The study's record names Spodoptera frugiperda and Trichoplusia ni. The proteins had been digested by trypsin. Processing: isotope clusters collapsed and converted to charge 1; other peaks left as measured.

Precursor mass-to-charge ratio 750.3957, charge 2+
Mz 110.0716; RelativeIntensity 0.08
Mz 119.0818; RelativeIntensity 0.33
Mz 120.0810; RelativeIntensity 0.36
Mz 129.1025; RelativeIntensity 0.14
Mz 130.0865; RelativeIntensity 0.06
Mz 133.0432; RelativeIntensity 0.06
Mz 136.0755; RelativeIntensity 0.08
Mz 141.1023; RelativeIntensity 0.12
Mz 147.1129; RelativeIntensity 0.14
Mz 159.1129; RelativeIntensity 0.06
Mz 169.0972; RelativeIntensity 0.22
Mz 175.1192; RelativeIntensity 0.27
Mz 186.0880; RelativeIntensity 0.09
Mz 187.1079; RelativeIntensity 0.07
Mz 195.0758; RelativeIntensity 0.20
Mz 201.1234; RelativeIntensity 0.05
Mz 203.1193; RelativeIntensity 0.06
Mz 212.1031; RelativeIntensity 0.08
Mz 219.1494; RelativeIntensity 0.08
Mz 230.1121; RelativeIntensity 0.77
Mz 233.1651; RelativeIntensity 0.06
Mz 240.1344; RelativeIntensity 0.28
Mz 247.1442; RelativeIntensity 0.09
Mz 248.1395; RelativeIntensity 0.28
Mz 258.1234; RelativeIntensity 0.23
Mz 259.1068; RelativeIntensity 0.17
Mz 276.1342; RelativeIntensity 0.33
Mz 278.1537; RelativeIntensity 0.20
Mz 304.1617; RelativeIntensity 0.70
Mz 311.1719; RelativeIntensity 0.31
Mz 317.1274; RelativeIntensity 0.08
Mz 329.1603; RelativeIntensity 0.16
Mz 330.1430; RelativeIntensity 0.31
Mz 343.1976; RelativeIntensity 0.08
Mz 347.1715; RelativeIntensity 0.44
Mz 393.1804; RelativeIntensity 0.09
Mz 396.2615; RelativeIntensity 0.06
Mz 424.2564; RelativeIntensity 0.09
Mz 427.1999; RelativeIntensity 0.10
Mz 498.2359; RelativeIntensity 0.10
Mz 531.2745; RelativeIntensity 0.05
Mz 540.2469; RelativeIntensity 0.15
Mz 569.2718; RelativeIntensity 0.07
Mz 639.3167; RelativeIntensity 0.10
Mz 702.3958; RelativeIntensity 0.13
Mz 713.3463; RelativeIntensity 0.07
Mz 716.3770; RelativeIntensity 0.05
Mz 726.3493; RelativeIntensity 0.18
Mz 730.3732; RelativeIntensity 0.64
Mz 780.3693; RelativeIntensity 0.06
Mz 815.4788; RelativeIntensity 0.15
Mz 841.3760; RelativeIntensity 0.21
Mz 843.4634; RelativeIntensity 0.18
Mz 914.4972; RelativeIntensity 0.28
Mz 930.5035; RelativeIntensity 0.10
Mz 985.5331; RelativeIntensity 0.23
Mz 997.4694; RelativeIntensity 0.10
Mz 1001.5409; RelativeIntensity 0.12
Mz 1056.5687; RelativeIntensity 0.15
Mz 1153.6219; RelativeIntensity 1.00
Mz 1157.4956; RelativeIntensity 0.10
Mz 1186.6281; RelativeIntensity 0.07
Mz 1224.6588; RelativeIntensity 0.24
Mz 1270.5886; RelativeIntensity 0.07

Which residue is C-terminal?
R, arginine.

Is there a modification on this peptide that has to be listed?
No, none.

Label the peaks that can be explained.
y11+ = 1153.6219, y2+ = 304.1617, y6+ = 730.3732, b3+ = 347.1715, imm. F = 120.0810, b2+ = 276.1342, b3-NH3+ = 330.1430, int. APAA = 311.1719, int. APA = 240.1344, a2+ = 248.1395, y8+ = 914.4972, y1+ = 175.1192, y12+ = 1224.6588, y9+ = 985.5331, b2-H2O+ = 258.1234, int. AP = 169.0972, y7+ = 843.4634, b2-NH3+ = 259.1068, b3-H2O+ = 329.1603, y10+ = 1056.5687, int. AP-CO = 141.1023, b5-NH3+ = 498.2359, b4-NH3+ = 427.1999, int. PAAAL = 424.2564, b6-NH3+ = 569.2718, y6-NH3+ = 713.3463

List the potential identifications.
QFAPAAALPTIDER
ID confidence: secure
Runners-up: none

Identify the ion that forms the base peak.
The signal at m/z 1153.6219 is annotated y11+: the last 11 residues (PAAALPTIDER), charge 1+.